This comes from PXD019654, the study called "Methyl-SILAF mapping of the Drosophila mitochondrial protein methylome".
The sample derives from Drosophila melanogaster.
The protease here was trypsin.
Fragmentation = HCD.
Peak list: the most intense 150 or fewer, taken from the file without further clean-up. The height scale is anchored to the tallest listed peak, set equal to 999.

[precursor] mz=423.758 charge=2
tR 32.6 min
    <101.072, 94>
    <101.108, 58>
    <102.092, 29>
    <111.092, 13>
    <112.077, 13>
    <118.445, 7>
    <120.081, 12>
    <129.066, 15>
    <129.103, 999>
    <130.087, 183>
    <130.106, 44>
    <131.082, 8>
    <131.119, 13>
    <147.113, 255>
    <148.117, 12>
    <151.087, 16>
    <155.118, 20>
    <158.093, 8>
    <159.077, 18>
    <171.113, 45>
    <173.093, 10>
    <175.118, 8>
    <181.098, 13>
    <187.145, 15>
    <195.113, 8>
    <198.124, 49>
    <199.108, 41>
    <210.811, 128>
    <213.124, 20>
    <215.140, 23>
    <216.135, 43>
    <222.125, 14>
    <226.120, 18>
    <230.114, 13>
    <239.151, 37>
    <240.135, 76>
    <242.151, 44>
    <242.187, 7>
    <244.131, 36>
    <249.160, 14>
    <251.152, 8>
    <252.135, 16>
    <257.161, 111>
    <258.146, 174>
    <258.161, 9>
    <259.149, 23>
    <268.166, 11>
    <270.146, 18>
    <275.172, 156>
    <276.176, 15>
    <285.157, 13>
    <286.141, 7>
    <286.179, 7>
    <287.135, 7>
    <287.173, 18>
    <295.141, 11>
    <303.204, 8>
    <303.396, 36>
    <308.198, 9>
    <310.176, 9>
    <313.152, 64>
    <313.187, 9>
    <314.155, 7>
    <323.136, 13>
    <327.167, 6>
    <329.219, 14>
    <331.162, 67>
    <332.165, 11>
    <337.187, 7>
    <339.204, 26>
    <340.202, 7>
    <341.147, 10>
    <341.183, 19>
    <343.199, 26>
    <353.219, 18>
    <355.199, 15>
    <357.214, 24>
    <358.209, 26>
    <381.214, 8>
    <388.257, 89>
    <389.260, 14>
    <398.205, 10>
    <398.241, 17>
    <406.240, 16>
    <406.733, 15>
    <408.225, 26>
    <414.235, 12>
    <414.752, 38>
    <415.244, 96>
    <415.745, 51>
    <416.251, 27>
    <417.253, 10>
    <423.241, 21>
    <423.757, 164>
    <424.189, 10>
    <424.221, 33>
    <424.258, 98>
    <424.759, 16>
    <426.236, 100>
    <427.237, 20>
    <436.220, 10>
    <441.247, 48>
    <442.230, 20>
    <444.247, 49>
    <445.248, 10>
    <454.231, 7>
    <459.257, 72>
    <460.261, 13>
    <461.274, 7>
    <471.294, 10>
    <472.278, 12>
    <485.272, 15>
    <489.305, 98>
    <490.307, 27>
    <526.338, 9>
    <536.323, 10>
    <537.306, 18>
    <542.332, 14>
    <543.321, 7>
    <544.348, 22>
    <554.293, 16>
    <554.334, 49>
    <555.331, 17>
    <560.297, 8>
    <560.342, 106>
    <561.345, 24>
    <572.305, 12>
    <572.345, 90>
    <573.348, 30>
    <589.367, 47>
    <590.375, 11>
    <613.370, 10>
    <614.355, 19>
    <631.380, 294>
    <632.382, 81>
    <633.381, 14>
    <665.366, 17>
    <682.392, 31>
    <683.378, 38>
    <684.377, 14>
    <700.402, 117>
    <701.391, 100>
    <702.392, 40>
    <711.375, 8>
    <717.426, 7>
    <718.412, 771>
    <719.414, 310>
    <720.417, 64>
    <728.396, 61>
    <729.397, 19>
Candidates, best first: {"KSAATLQK": 0.99}
Theoretical neutral mass: 845.4971 Da
Share of listed intensity explained: 80%
Backbone bonds with an ion: 7 of 7
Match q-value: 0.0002
Organism: Drosophila melanogaster
Precursor neutral mass: 845.501 Da
Specificity: one end was not made by the enzyme
Order taken from the database: none
Peaks accounted for: {"101.072": "immonium Q", "101.108": "a1", "129.103": "y1-H2O", "130.087": "y1-NH3", "130.106": "y1-H2O iso1", "131.082": "internal-SA-CO", "147.113": "y1", "148.117": "y1 iso1", "159.077": "internal-SA", "173.093": "internal-AT", "187.145": "internal-TL-CO", "198.124": "b2-H2O", "199.108": "b2-NH3", "215.140": "internal-TL", "216.135": "b2", "226.120": "internal-AAT-H2O", "230.114": "internal-SAA", "242.151": "internal-LQ", "244.131": "internal-AAT", "257.161": "y2-H2O", "258.146": "y2-NH3", "259.149": "y2-NH3 iso1", "268.166": "internal-ATL-H2O", "270.146": "b3-NH3", "275.172": "y2", "276.176": "y2 iso1", "286.179": "internal-ATL", "287.173": "b3", "331.162": "internal-SAAT", "332.165": "internal-SAAT iso1", "340.202": "b4-H2O", "341.183": "b4-NH3", "343.199": "internal-TLQ", "357.214": "internal-AATL", "358.209": "b4", "388.257": "y3", "389.260": "y3 iso1", "414.235": "internal-ATLQ", "414.752": "prec-H2O 2+", "415.244": "prec-NH3 2+", "415.745": "prec-NH3 2+ iso1", "416.251": "prec-NH3 2+ iso2", "423.757": "prec 2+", "424.258": "prec 2+ iso1", "424.759": "prec 2+ iso2", "441.247": "b5-H2O", "442.230": "b5-NH3", "459.257": "b5", "460.261": "b5 iso1", "471.294": "y4-H2O", "472.278": "y4-NH3", "489.305": "y4", "490.307": "y4 iso1", "542.332": "y5-H2O", "543.321": "y5-NH3", "544.348": "a6", "554.334": "b6-H2O", "560.342": "y5", "561.345": "y5 iso1", "572.345": "b6", "573.348": "b6 iso1", "613.370": "y6-H2O", "614.355": "y6-NH3", "631.380": "y6", "632.382": "y6 iso1", "633.381": "y6 iso2", "682.392": "b7-H2O", "683.378": "b7-NH3", "684.377": "b7-NH3 iso1", "700.402": "b7", "701.391": "y7-NH3", "702.392": "y7-NH3 iso1", "718.412": "y7", "719.414": "y7 iso1", "720.417": "y7 iso2"}